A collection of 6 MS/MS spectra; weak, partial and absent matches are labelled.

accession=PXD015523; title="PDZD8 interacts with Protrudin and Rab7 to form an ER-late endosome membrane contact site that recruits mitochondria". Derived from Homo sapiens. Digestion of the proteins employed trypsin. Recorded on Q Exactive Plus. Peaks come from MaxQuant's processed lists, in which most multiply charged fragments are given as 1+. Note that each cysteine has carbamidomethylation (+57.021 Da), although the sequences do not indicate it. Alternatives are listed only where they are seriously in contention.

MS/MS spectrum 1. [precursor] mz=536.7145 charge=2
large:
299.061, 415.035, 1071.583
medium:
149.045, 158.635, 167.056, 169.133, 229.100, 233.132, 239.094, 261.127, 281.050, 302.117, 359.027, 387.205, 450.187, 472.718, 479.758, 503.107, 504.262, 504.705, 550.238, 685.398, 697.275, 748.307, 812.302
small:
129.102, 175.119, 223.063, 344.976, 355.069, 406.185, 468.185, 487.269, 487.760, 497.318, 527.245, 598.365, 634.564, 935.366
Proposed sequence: M(+15.99)IDM(+15.99)GSACR (prob. 90%)
Molecular formula: C39H69N13O16S3
Precursor mass error: -0.3 ppm
Matched intensity: 15%
Assignments: 175.119 -> y1 | 233.132 -> a2 | 261.127 -> b2 | 406.185 -> y3 | 550.238 -> y5 | 697.275 -> y6 | 748.307 -> y7-CH4SO | 812.302 -> y7

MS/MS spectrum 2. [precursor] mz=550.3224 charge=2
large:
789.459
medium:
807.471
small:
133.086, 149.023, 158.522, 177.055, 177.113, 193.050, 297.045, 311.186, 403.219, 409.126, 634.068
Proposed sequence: NPVTPRFIR (prob. 25%); or other (prob. 75%)
Assignments: 789.459 -> y6

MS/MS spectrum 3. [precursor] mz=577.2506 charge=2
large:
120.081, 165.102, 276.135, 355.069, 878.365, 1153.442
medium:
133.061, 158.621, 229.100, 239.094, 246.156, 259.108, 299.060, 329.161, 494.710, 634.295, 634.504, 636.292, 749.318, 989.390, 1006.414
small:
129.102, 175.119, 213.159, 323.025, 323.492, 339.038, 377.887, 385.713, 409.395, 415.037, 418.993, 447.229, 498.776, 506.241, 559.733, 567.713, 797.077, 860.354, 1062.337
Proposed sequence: FQEDQEMAR (prob. 99%)
Molecular formula: C47H72N14O18S
Precursor mass error: -0.3 ppm
Matched intensity: 55%
Assignments: 120.081 -> immonium F | 175.119 -> y1 | 246.156 -> y2 | 259.108 -> b2-NH3 | 276.135 -> b2 | 494.710 -> y8-H2O++ | 506.241 -> y4 | 634.295 -> y5 | 749.318 -> y6 | 860.354 -> y7-H2O | 878.365 -> y7 | 989.390 -> y8-NH3 | 1006.414 -> y8

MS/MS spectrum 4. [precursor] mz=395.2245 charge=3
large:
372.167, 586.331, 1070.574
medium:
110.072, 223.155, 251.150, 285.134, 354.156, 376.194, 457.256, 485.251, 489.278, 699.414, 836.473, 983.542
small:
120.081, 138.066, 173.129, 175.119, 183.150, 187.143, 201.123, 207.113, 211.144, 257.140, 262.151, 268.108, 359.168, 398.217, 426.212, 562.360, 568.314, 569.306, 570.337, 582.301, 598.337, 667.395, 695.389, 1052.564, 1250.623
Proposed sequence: RTGSLALFYR (prob. 90%)
Molecular formula: C54H86N16O14
Precursor mass error: +0.6 ppm
Matched intensity: 43%
Assignments: 120.081 -> immonium F | 173.129 -> int. SL-CO | 175.119 -> y1 | 201.123 -> int. SL | 485.251 -> y3 | 569.306 -> b6-NH3 | 586.331 -> b6 | 598.337 -> y4 | 699.414 -> b7

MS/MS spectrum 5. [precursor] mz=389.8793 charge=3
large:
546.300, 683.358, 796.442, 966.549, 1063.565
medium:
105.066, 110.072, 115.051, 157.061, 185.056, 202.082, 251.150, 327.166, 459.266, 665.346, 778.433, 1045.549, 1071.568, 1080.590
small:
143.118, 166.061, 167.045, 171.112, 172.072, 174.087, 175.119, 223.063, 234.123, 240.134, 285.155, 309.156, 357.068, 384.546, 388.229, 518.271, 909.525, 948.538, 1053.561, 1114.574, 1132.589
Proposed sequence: SNGLIHSANVR (prob. 99%)
Molecular formula: C48H82N18O16
Precursor mass error: +0.4 ppm
Matched intensity: 81%
Assignments: 110.072 -> immonium H | 143.118 -> int. GL-CO | 171.112 -> int. GL | 172.072 -> int. NG | 174.087 -> a2 | 175.119 -> y1 | 185.056 -> b2-NH3 | 202.082 -> b2 | 251.150 -> int. IH | 285.155 -> int. NGL | 388.229 -> y3 | 459.266 -> y4 | 546.300 -> y5 | 665.346 -> y6-H2O | 683.358 -> y6 | 778.433 -> y7-H2O | 796.442 -> y7 | 909.525 -> y8 | 948.538 -> y9-H2O | 966.549 -> y9 | 1063.565 -> y10-NH3 | 1080.590 -> y10

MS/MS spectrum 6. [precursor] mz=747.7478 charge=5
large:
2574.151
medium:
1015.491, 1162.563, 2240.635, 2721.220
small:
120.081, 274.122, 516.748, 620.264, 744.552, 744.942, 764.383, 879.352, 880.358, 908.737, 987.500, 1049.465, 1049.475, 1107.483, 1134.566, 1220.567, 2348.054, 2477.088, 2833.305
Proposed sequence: (+42.01)-TELPAPLSYFQNAQM(+15.99)SEDNHLSNTVRSQNDNR (prob. 50%); or other (prob. 50%)
Assignments: 120.081 -> immonium F | 2574.151 -> y22 | 2721.220 -> y23